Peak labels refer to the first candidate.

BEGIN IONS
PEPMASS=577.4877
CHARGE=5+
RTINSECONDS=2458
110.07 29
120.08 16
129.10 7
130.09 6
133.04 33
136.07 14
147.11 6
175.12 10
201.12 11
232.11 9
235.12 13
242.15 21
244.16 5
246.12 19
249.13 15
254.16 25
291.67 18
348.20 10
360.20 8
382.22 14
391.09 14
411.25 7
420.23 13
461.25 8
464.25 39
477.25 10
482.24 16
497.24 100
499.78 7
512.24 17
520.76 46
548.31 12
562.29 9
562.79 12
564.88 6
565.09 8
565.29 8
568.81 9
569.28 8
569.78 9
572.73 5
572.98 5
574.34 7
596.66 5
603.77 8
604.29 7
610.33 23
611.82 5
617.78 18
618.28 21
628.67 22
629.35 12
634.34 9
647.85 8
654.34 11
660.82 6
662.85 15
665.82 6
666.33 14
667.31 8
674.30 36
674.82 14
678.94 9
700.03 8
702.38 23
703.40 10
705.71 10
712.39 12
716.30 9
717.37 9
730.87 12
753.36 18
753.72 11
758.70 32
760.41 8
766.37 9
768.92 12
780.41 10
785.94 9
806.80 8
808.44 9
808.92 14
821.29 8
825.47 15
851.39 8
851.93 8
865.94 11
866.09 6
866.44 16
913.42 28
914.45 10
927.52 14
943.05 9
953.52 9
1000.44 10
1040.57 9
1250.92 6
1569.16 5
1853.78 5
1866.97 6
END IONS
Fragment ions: [(175.12, "y1+"), (360.20, "y3+"), (461.25, "y4+"), (574.34, "y5+"), (702.38, "y6+"), (420.23, "y7++"), (477.25, "y8++"), (520.76, "y9++"), (634.34, "y11++"), (662.85, "y12++"), (712.39, "y13++"), (768.92, "y14++"), (825.47, "y15++"), (628.67, "y17+++"), (758.70, "y20+++"), (254.16, "b2+"), (382.22, "b3+"), (497.24, "b4+"), (249.13, "b4++"), (610.33, "b5+"), (674.30, "b11++"), (512.24, "y9-NH3++"), (654.34, "y12-NH3++"), (760.41, "y14-NH3++"), (1866.97, "y17-NH3+"), (348.20, "internal PHL"), (391.09, "internal C[Carbamidomethyl]DD"), (110.07, "imm H"), (133.04, "imm C(cam)")]
Top hit: RPQDIC[Carbamidomethyl]DDPHLIVGNISNHQLTQGR
How sure: almost certain
PTMs: carbamidomethylation on C6; Mass error: -6.4 ppm; Species: Homo sapiens; Neutral mass: 2882.402 Da; Residues whose order the peaks leave open: R1-P2, C6-D8, P9-H10, N15-I16, Q23-G24

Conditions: This sample is of Homo sapiens origin. Protease: trypsin. For these spectra the fragmentation method was HCD.